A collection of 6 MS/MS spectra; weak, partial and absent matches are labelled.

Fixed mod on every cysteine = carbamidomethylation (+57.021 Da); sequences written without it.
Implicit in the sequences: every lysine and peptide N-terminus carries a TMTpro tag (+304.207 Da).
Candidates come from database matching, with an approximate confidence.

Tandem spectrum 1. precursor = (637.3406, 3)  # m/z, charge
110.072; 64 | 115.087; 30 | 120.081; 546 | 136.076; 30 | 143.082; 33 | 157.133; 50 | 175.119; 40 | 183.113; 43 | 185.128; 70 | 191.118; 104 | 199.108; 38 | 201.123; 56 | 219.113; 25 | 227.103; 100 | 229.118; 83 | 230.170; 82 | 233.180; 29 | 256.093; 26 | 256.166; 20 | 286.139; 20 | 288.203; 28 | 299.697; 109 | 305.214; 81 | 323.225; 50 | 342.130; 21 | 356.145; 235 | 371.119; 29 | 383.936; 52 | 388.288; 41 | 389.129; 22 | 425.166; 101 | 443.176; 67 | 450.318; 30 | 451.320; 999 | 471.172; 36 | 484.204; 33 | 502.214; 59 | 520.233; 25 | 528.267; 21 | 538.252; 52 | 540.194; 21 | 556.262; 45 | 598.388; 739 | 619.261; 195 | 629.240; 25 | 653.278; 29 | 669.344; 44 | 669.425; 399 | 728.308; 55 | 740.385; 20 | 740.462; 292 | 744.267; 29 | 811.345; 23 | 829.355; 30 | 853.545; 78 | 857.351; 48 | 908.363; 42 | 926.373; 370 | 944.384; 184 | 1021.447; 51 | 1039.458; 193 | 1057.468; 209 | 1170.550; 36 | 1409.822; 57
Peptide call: no reliable match
Neutral mass: 1909.000 Da

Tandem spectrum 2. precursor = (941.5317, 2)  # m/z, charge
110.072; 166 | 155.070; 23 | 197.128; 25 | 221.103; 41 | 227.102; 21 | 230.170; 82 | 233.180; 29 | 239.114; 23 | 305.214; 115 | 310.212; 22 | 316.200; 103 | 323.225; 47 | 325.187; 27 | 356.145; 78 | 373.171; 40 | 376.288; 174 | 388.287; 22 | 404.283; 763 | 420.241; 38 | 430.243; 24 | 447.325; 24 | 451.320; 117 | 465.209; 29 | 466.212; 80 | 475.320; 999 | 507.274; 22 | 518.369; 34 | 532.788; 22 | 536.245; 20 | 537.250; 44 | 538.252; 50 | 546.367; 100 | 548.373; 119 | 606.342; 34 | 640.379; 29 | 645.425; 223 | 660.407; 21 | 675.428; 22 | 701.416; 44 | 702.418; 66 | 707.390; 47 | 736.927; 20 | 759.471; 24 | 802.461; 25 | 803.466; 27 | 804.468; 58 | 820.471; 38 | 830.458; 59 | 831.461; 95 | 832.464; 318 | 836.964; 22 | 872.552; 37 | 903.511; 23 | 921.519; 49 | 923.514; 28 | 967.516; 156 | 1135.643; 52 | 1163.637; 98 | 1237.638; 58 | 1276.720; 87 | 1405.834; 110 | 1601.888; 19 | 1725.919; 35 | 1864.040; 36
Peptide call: none found
Neutral mass: 1881.049 Da

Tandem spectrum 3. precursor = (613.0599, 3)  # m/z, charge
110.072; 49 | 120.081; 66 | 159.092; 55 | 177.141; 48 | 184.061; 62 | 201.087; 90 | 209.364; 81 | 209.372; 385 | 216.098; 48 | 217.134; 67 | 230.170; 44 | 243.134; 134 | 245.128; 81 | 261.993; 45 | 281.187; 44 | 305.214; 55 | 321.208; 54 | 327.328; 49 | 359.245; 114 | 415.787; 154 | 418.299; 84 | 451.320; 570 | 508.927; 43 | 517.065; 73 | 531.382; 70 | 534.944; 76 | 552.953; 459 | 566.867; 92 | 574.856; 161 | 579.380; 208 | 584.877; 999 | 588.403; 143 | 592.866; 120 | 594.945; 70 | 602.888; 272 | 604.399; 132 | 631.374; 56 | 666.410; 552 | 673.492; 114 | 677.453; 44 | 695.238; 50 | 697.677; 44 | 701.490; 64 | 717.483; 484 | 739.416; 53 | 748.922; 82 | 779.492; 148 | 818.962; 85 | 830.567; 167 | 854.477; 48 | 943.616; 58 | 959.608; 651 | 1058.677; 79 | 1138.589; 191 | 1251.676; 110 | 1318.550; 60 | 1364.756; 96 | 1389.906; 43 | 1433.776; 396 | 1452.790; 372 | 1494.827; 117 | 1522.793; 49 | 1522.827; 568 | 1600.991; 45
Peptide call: no confident match
Neutral mass: 1836.158 Da

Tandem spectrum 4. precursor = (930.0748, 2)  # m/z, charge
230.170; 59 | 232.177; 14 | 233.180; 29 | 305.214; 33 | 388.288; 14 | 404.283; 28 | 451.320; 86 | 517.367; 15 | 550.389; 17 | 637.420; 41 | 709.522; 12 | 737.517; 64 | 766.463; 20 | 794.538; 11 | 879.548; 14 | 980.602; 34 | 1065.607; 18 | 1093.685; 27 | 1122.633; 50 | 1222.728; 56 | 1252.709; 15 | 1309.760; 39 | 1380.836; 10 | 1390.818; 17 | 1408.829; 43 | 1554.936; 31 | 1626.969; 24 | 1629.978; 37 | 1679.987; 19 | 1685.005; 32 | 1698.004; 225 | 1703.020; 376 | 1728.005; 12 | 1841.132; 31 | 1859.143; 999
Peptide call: unknown
Neutral mass: 1858.135 Da

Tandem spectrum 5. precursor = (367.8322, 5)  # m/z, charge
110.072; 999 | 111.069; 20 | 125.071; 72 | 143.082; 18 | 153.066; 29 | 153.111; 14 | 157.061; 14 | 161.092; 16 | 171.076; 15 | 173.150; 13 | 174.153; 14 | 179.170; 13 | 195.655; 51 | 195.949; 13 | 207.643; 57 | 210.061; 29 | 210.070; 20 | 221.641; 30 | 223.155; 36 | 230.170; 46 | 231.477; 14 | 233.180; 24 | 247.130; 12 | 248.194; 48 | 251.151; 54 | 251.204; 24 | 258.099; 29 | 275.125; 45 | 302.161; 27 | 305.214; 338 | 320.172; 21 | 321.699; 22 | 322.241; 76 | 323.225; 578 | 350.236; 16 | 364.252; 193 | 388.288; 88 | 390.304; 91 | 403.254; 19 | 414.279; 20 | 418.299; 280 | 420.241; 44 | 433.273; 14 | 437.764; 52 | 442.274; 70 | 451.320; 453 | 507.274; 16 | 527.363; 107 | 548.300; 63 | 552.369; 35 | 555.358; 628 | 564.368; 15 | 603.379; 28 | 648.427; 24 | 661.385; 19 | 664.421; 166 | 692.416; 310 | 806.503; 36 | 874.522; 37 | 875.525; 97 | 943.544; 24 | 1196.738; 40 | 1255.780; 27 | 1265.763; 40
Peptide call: unknown
Neutral mass: 1834.125 Da

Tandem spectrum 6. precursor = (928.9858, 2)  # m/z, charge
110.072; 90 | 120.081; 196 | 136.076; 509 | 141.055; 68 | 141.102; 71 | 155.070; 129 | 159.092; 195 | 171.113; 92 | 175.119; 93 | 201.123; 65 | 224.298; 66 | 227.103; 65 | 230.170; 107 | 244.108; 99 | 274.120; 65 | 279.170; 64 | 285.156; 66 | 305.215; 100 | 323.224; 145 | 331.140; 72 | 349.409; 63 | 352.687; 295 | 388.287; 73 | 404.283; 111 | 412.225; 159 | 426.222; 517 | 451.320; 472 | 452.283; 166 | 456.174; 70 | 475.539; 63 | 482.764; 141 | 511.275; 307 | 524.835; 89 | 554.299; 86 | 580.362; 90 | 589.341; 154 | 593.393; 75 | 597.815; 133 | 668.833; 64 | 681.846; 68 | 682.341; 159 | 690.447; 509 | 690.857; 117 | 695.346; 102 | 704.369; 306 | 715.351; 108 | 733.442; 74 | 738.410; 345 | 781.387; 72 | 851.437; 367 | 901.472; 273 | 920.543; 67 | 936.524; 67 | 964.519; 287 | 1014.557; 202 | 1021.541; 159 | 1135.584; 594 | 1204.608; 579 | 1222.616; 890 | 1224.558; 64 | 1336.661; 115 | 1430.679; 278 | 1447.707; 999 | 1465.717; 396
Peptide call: no confident match
Neutral mass: 1855.957 Da

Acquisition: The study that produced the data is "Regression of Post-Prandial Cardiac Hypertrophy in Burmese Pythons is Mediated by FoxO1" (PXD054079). Sample organism: Python bivittatus. enzyme=trypsin. The experiment used Q Exactive HF-X as its mass spectrometer. These are deconvoluted peaks, so an ion of higher charge, the precursor included, can appear at its 1+ m/z.